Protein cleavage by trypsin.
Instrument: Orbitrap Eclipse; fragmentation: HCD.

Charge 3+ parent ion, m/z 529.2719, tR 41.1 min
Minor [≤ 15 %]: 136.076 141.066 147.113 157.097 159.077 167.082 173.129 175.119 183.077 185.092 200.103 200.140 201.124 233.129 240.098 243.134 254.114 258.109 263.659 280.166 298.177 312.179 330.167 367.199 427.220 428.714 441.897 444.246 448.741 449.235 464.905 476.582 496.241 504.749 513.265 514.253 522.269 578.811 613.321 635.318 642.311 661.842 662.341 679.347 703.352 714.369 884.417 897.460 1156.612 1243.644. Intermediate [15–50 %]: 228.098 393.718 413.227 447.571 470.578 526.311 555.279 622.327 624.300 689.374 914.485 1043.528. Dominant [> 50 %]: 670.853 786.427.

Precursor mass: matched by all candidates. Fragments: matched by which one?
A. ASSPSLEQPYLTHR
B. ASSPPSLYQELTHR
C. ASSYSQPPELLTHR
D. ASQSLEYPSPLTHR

Candidate A: ASSPSLEQPYLTHR. Match counts for b and y ions: 18 for A, 10 for B, 8 for C and 7 for D.

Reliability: 99%
Fragment matches: 786.427 y6, 670.853 y11++, 526.311 y4, 413.227 y3, 447.571 y11+++, 393.718 y6++, 914.485 y7, 228.098 b3-H2O, 689.374 y5, 1043.528 y8, 622.327 y10++, 555.279 internal PSLEQ, 714.369 y12++, 185.092 internal SP, 427.220 internal PSLE, 159.077 b2, 175.119 y1, 449.235 y7-NH3++, 312.179 y2, 136.076 imm(Y), 157.097 internal SP-CO, 578.811 y9++, 476.582 y12+++, 1243.644 y10, 513.265 y8-H2O++, 448.741 y7-H2O++, 662.341 y11-NH3++, 1156.612 y9, 280.166 internal PSL-H2O, 522.269 y8++, 201.124 internal SL, 298.177 internal PSL, 141.066 b2-H2O, 173.129 internal SL-CO, 258.109 internal EQ, 240.098 internal EQ-H2O, 613.321 y10-H2O++, 897.460 y7-NH3, 330.167 internal SLE, 167.082 internal SP-H2O, 243.134 internal LE, 263.659 y4++, 661.842 y11-H2O++